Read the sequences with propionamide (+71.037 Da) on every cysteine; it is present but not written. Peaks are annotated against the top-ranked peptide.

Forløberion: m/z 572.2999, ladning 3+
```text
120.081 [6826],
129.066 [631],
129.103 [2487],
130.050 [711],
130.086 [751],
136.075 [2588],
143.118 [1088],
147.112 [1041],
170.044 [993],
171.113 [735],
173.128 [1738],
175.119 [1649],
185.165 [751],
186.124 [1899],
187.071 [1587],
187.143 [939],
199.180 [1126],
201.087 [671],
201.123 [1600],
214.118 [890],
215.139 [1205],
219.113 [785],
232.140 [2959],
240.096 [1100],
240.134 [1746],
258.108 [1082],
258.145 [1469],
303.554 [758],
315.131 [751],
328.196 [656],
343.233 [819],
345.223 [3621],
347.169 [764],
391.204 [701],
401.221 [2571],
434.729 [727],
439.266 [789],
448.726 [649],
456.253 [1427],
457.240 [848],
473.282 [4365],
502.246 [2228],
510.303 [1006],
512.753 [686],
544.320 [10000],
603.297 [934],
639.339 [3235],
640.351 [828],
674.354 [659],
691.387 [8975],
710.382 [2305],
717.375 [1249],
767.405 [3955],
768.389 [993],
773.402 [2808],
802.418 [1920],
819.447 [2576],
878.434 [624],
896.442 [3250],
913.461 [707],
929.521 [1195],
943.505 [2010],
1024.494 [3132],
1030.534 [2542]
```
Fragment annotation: y1 at 175.12, y2 at 232.14, y3 at 345.22, y4 at 473.28, y5 at 544.32, y6 at 691.39, y7 at 819.45, y11++ at 603.30, b4 at 439.27, b5 at 510.30, b6 at 639.34, b7 at 710.38, b8 at 767.41, b9 at 896.44, b9++ at 448.73, b10 at 1024.49, b10++ at 512.75, y3-NH3 at 328.20, y4-NH3 at 456.25, y6-NH3 at 674.35, y7-NH3 at 802.42, b9-H2O at 878.43, internal AG at 129.07, internal VA-CO at 143.12, internal VA at 171.11, internal NV-CO at 186.12, internal GE at 187.07, internal AE at 201.09, internal NV at 214.12, internal FA at 219.11, internal EQ-H2O at 240.10, internal EQ at 258.11, internal GEQ at 315.13, internal QFA at 347.17, imm(F) at 120.08
Proposed peptide: KPNVAEAGEQFAQLGR
P(correct): 99%
PTMs: none; Calculated monoisotopic mass: 1713.8798 Da; Precursor error: -1.1 ppm; Explained intensity: 66%; Measured neutral mass: 1713.878 Da
Probable co-eluting peptide: ISGLGLTPEEK, 2+, precursor 572.32. Ions: y1 at 147.11, b2 at 201.12, b3 at 258.15, y4 at 502.25, y7 at 773.40, y9 at 943.51, y10 at 1030.53

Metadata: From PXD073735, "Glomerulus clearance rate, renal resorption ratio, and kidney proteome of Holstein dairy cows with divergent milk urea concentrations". The sample analysed here came from Bos taurus. The sample: strain: German Holstein; material: kidney cortex and medulla; medium: total mixed ration, 15% crude protein. Proteins were subjected to digestion with trypsin. The data come from Q Exactive HF.